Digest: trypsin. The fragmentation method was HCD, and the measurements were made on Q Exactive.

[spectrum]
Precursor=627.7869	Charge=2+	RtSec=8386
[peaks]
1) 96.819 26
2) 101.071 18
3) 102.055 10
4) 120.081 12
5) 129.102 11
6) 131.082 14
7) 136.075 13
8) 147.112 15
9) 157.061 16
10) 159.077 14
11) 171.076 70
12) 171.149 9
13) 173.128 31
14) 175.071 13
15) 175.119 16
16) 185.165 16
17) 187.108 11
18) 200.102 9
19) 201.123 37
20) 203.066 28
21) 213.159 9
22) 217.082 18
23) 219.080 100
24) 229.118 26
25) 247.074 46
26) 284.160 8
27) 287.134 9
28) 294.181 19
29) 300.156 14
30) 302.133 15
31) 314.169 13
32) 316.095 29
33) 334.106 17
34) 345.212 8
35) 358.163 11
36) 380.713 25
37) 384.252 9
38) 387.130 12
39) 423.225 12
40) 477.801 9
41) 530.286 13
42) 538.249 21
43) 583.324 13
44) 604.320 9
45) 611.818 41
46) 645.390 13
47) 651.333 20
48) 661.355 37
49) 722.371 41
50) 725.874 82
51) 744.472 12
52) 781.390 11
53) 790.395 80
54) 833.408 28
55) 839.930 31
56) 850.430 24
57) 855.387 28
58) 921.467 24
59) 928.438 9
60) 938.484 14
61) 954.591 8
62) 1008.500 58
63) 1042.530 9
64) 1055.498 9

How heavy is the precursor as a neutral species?
Multiplying (m/z − 1.00728) by 2 gives a neutral mass of 1253.559 Da.

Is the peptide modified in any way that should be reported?
Yes, deamidation on N8.

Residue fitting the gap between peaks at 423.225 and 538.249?
The difference is 115.024, which corresponds to asparagine (N) with deamidation, residue mass 115.027.

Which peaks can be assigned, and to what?
* 101.071 = imm Q
* 102.055 = imm E
* 120.081 = imm F
* 129.102 = y1-H2O
* 147.112 = y1
* 219.080 = a2
* 247.074 = b2
* 287.134 = int. SAQ
* 294.181 = y2
* 300.156 = int. ALN(+0.98)
* 316.095 = b3-H2O
* 334.106 = b3
* 358.163 = int. LN(+0.98)E
* 387.130 = b4-H2O
* 423.225 = y3
* 538.249 = y4
* 651.333 = y5
* 722.371 = y6
* 833.408 = y7-NH3
* 850.430 = y7
* 921.467 = y8
* 1008.500 = y9

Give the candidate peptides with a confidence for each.
1. DMSAQALN(+0.98)EFK	0.99

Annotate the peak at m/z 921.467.
mz=921.467; ion=y8; description=the last 8 residues (AQALNEFK), charge 1+

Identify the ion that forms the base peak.
The peak at m/z 219.080 belongs to a2, i.e. the first 2 residues (DM), charge 1+, minus CO.

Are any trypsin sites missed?
It has none.

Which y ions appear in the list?
y1, y2, y3, y4, y5, y6, y7, y8 and y9.